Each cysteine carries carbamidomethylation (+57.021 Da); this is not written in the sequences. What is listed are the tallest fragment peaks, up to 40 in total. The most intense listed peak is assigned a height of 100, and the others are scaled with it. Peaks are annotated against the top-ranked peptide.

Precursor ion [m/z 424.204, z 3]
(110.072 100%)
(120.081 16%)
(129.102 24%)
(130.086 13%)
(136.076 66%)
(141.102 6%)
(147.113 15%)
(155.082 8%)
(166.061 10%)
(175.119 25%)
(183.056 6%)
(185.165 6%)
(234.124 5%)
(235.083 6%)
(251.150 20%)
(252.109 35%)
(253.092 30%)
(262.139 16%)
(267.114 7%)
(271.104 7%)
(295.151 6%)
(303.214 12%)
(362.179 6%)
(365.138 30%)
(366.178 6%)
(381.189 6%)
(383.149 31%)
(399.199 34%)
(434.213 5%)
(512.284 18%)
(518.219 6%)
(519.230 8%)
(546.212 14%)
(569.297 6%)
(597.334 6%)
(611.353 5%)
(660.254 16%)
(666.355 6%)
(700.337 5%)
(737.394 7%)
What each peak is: 147.11 is y1; 262.14 is y2; 399.20 is y3; 512.28 is y4; 611.35 is y5; 252.11 is b2; 383.15 is b3; 546.21 is b4; 660.25 is b5; 129.10 is y1-H2O; 130.09 is y1-NH3; 381.19 is y3-H2O; 235.08 is b2-NH3; 365.14 is b3-H2O; 518.22 is a4; 251.15 is int IH; 253.09 is int HD; 366.18 is int IHD; 110.07 is immonium H; 136.08 is immonium Y
Best hit: HNMYNVIHDK (prob. 0.99)
Modified residues: none | Elemental formula: C55H83N17O16S | Matched intensity: 75% | Measured neutral mass: 1269.590 Da

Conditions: Organisms in this study: Spodoptera frugiperda and Trichoplusia ni. Sample conditions: strain: Sf21; material: cells; extract: tryptic peptides, high pH reversed-phase prefractionated; method: MaxQuant Andromeda peak list, HCD FTMS. Proteolysis was carried out with trypsin. Peaks come from MaxQuant's processed lists, in which most multiply charged fragments are given as 1+.